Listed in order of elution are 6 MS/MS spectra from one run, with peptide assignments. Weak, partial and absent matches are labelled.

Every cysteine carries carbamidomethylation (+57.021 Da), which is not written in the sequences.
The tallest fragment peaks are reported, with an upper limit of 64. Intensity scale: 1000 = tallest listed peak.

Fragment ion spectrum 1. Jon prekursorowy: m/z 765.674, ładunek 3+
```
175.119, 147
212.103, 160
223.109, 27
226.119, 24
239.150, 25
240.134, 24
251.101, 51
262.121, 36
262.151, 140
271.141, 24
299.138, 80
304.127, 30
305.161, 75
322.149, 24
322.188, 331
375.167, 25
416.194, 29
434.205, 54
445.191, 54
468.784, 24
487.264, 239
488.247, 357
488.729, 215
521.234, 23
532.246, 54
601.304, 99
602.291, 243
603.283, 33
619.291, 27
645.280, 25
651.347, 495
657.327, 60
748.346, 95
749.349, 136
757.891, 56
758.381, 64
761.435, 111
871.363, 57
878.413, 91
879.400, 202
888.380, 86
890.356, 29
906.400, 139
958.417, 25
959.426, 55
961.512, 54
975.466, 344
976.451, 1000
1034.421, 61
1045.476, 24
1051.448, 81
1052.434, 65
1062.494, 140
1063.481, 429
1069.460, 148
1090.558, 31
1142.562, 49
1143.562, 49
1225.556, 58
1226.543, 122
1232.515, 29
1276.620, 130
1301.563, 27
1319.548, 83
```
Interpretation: FNKNN[+0.9840]EGTYYSPNYNPQ[+0.9840]SR
Confidence in the match: 40%
Other possibilities: FNKN[+0.9840]NEGTYYSPNYNPQ[+0.9840]SR (35%); FN[+0.9840]KNNEGTYYSPNYNPQ[+0.9840]SR (5%); FNKNN[+0.9840]EGTYYSPNYN[+0.9840]PQSR (5%)
Same sequence; the site is what is uncertain.
Fragment assignments for the leading candidate: y1 at 175.119, int(PN) at 212.103, int(YS-CO) at 223.109, int(YS) at 251.101, b2 at 262.121, y2 at 262.151, int(SPN) at 299.138, int(PNY) at 375.167, b8-NH3^2 at 445.191, y4 at 488.247, y8^2 at 488.729, y9^2 at 532.246, y5 at 602.291, b5 at 619.291, y7 at 879.400, b8-H2O at 888.380, b8 at 906.400, y8-NH3 at 959.426, y8 at 976.451, y9-H2O at 1045.476, b9-H2O at 1051.448, b9-NH3 at 1052.434, y9 at 1063.481, b9 at 1069.460, y10 at 1226.543, b10 at 1232.515, b11-H2O at 1301.563, b11 at 1319.548

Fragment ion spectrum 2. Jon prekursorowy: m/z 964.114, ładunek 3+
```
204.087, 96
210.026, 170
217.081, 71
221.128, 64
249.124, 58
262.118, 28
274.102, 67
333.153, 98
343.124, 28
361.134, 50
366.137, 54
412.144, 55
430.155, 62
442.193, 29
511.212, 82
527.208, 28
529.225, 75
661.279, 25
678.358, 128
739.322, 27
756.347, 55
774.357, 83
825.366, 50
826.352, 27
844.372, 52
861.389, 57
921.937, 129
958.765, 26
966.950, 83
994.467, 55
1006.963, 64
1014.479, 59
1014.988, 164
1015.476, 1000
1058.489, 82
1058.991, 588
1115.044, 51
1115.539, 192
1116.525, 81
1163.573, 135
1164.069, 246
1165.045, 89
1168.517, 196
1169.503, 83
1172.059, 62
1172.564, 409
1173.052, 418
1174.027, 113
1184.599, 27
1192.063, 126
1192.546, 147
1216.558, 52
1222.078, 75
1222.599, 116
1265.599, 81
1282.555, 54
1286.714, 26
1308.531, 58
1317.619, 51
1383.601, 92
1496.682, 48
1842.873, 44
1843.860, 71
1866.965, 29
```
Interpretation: SEGSSVNLSPPLEQCVPDRGQ[+0.9840]QYQ[+0.9840]GR
Confidence in the match: 30%
Other possibilities: SEGSSVNLSPPLEQCVPDRGQQ[+0.9840]YQ[+0.9840]GR (25%); SEGSSVNLSPPLEQCVPDRGQ[+0.9840]Q[+0.9840]YQGR (25%); none of these (20%)
Same sequence; the site is what is uncertain.
Fragment assignments for the leading candidate: b2 at 217.081, b3 at 274.102, b4-H2O at 343.124, b4 at 361.134, b5-H2O at 430.155, b6-H2O at 529.225, b7 at 661.279, b8-H2O at 756.347, b8 at 774.357, b9-NH3 at 844.372, b9 at 861.389, y16^2 at 966.950, y8 at 994.467, y17-NH3^2 at 1006.963, y17^2 at 1015.476, y18^2 at 1058.991, y19^2 at 1115.539, y20^2 at 1172.564, y21^2 at 1222.078, b23^2 at 1265.599

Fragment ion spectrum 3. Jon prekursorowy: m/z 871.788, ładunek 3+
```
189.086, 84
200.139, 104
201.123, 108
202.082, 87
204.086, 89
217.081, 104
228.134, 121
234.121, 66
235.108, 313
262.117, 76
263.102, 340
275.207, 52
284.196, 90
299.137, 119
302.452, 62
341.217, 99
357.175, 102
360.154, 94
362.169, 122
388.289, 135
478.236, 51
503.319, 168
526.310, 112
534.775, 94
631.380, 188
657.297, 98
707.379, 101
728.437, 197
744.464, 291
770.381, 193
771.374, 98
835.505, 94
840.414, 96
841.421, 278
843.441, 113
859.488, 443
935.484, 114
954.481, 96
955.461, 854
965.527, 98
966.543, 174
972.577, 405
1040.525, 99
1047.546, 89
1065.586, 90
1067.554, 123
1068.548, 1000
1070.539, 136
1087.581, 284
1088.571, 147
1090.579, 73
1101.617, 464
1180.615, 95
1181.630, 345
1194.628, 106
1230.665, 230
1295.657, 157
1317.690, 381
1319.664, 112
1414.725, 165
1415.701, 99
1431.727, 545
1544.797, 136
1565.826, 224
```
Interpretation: N[+0.9840]FVASHIANILNSEELDIQDLKK selected as M+1
Confidence in the match: 90%
Fragment assignments: int(SE-CO) at 189.086, int(NI-CO) at 200.139, int(NS) at 202.082, int(SE) at 217.081, int(NI) at 228.134, a2 at 235.108, b2 at 263.102, y2 at 275.207, int(NIL) at 341.217, int(DIQ) at 357.175, b3 at 362.169, y3 at 388.289, b9^2 at 478.236, y4 at 503.319, b10^2 at 534.775, y5 at 631.380, b6 at 657.297, y6 at 744.464, b7 at 770.381, b8 at 841.421, y7 at 859.488, b9 at 955.461, y8 at 972.577, b10 at 1068.548, y19^2 at 1090.579, y9 at 1101.617, b11 at 1181.630, y10 at 1230.665, b12 at 1295.657, y11 at 1317.690, y12-NH3 at 1414.725, y12 at 1431.727, y13 at 1544.797

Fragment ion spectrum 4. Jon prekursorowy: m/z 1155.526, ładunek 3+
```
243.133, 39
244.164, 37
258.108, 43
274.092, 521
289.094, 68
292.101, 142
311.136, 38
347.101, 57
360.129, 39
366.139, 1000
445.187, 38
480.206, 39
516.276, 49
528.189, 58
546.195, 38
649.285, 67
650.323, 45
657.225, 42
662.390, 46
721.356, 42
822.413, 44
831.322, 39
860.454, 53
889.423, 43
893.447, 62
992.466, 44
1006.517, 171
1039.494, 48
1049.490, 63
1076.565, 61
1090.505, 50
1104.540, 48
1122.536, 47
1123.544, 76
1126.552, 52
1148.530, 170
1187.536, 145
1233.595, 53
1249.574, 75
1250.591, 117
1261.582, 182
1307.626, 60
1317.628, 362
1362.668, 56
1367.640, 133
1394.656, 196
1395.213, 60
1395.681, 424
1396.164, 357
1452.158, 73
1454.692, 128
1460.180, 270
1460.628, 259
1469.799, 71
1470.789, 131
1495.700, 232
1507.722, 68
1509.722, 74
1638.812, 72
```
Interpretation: GECQAEGVLFFQ[+0.9840]GDREWFWDLATGTMKER
Confidence in the match: 85%
Other possibilities: none of these (15%)
Fragment assignments: int(AEG) at 258.108, b3 at 347.101, int(CQA) at 360.129, b5-H2O at 528.189, b5 at 546.195, b6-H2O at 657.225, y6 at 721.356, y7 at 822.413, b8 at 831.322, y8 at 893.447, y9 at 1006.517, y17^2 at 1049.490, y10-NH3 at 1104.540, y19^2 at 1187.536, y11 at 1307.626, y21^2 at 1317.628, y23^2 at 1395.681, y12 at 1454.692, y24^2 at 1460.180, y25^2 at 1495.700

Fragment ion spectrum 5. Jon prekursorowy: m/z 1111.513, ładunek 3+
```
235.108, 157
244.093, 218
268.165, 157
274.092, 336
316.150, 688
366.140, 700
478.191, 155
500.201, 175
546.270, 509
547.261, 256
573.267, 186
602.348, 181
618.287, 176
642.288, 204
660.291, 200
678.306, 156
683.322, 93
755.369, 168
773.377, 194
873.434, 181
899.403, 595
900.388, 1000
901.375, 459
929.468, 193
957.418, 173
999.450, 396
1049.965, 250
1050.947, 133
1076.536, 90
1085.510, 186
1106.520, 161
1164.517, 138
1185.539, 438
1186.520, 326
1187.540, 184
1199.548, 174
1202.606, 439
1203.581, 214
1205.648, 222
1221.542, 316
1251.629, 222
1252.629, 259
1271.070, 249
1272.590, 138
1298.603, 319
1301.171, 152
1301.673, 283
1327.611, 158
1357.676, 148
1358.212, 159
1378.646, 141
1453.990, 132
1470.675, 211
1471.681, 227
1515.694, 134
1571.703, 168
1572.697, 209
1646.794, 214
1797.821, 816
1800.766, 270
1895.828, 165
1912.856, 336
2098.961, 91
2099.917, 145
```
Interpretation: SLDFNTLVDN[+0.9840]ISVDPETGDLWVGCHPNGMK selected as M+1
Confidence in the match: 90%
Fragment assignments: b3 at 316.150, int(DFNT) at 478.191, int(PETGD) at 500.201, y5 at 546.270, b6-H2O at 660.291, b6 at 678.306, y6 at 683.322, b7-H2O at 773.377, b8-NH3 at 873.434, y16^2 at 899.403, y8 at 900.388, y9 at 999.450, y19^2 at 1049.965, y20^2 at 1106.520, y10 at 1185.539, y22^2 at 1221.542, y23^2 at 1271.070, y11 at 1298.603, y24^2 at 1327.611, y13 at 1470.675, y13 13C at 1471.681, y14 at 1571.703, y14 13C at 1572.697, y16 at 1797.821, y17-NH3 at 1895.828, y17 at 1912.856, y19 at 2098.961

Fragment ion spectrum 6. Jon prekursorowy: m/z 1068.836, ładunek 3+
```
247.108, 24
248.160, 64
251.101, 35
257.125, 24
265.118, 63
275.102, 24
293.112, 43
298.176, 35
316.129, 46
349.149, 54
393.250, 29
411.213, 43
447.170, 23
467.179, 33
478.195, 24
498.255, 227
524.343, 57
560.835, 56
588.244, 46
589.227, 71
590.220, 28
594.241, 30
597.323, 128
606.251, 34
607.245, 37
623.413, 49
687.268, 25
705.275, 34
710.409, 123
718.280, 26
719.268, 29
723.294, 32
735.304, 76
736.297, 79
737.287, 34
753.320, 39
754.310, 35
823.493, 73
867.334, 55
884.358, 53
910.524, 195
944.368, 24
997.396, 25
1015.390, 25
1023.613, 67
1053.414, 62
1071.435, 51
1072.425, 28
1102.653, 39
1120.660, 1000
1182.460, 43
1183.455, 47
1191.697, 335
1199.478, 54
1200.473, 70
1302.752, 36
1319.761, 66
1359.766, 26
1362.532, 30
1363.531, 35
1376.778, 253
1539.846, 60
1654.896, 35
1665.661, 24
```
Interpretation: no reliable match

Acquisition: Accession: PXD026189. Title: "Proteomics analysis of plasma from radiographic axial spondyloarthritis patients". Sample from Homo sapiens. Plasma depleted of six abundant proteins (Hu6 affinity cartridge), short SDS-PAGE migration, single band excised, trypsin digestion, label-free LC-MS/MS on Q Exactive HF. Recorded for this sample: material: depleted plasma; treatment: adalimumab; clinical group: axial spondyloarthritis, responder. Cleaved with trypsin. Instrument of acquisition: Q Exactive HF.